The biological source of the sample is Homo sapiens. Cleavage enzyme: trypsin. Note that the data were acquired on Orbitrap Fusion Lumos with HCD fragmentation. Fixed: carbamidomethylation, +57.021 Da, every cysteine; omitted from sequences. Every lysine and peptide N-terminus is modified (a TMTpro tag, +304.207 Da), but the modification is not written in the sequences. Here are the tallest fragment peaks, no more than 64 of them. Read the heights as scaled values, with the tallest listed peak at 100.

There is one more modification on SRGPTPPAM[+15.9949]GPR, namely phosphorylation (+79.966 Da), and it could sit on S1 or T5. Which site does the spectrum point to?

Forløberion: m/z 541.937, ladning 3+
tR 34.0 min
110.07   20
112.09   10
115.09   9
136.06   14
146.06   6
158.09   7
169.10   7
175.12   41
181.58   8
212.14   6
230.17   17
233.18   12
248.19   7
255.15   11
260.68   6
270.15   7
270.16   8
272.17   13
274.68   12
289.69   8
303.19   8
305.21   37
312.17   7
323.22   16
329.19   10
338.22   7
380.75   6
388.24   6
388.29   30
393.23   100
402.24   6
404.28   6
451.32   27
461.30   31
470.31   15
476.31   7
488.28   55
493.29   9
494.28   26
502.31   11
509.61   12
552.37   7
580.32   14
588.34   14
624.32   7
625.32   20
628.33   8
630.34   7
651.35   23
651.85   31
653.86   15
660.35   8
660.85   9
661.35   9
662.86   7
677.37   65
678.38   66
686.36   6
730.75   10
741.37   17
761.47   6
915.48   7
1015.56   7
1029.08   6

Modification at T5 explains b2^2+ at 274.68 and b3^2+ at 303.19; modification at S1 does not. SRGPT[+79.9663]PPAM[+15.9949]GPR, modified at T5.

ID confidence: secure
Fragment assignments: b5-98^2+ 393.23; y7-64 677.37; y1 175.12; cleaved tag 305.21; y7 741.37; y6-64 580.32; b3-17 588.34; y2 272.17; b2^2+ 274.68; y2-17 255.15; imm R-17 112.09; y3 329.19; b3^2+ 303.19; y3-17 312.17; y1-17 158.09